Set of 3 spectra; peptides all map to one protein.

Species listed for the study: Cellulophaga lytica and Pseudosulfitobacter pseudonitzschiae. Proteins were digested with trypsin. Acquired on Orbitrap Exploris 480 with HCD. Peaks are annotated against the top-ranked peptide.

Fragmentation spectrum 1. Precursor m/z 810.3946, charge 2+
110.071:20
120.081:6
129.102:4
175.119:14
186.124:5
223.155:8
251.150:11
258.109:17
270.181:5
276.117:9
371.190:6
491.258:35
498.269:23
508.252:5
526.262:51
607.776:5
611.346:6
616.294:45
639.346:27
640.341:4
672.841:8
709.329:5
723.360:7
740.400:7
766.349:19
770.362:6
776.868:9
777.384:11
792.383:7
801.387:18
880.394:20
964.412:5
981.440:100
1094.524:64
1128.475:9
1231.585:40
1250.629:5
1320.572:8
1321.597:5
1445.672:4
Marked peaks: 175.119 is y1 +R, 709.329 is y6, 766.349 is y7 +G, 880.394 is y8 +N, 981.440 is y9 +T, 1094.524 is y10 +I, 1231.585 is y11 +H, 616.294 is y11++, 672.841 is y12++ +L, 723.360 is y13++ +T, 276.117 is b3 +SST, 526.262 is b5 +LH, 639.346 is b6 +I, 740.400 is b7 +T, 1445.672 is b14, 964.412 is y9-NH3, 607.776 is y11-NH3++, 258.109 is b3-H2O, 371.190 is b4-H2O, 508.252 is b5-H2O, 498.269 is a5, 801.387 is p-H2O++, 223.155 is internal LH-CO, 251.150 is internal LH, 110.071 is imm(H), 120.081 is imm(F)
Interpretation: SSTLHITNGGNFTDR (confident)

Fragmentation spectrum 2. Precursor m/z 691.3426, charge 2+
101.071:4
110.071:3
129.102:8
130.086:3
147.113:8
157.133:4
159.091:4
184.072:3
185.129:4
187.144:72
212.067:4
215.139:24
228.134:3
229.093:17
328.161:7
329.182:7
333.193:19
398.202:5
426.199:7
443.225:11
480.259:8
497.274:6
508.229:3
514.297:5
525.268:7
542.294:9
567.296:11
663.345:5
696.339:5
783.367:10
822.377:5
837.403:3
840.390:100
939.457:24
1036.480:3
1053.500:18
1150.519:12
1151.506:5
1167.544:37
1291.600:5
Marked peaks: 147.113 is y1 +K, 333.193 is y2 +W, 480.259 is y3 +F, 567.296 is y4 +S, 696.339 is y5 +E, 783.367 is y6 +S, 840.390 is y7 +G, 939.457 is y8 +V, 1053.500 is y9 +N, 1167.544 is y10 +N, 215.139 is b2 +TL, 329.182 is b3 +N, 443.225 is b4 +N, 542.294 is b5 +V, 129.102 is y1-H2O, 130.086 is y1-NH3, 822.377 is y7-H2O, 1036.480 is y9-NH3, 1150.519 is y10-NH3, 426.199 is b4-NH3, 525.268 is b5-NH3, 187.144 is a2, 514.297 is a5, 228.134 is internal LN, 229.093 is internal NN, 328.161 is internal NNV, 159.091 is imm(W)
Interpretation: TLNNVGSESFWK (confident)

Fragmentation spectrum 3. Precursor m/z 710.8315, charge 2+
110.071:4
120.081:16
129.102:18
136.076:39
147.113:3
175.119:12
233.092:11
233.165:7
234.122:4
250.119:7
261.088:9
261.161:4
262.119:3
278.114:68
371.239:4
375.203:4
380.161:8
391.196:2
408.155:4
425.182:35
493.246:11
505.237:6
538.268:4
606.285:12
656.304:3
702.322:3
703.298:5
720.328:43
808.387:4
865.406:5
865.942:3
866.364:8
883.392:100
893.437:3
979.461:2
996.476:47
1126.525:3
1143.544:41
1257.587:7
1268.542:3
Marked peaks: 175.119 is y1 +R, 391.196 is y3 +TD, 505.237 is y4 +N, 606.285 is y5 +T, 720.328 is y6 +N, 883.392 is y7 +Y, 996.476 is y8 +L, 1143.544 is y9 +F, 1257.587 is y10 +N, 278.114 is b2 +YN, 425.182 is b3 +F, 538.268 is b4 +L, 703.298 is y6-NH3, 866.364 is y7-NH3, 1126.525 is y9-NH3, 261.088 is b2-NH3, 408.155 is b3-NH3, 250.119 is a2, 702.322 is p-NH3++, 233.165 is internal FL-CO, 234.122 is internal NF-CO, 261.161 is internal FL, 262.119 is internal NF, 375.203 is internal NFL, 120.081 is imm(F), 136.076 is imm(Y)
Interpretation: YNFLYNTNTDR (confident)

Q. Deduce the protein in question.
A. DUF1835 domain-containing protein (Celly_2925, F0RC78, Cellulophaga lytica).

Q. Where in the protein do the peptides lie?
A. SSTLHITNGGNFTDR (2-16), TLNNVGSESFWK (38-49), YNFLYNTNTDR (296-306).

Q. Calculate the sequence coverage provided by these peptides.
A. Sequence coverage: 38/310 residues, 12%.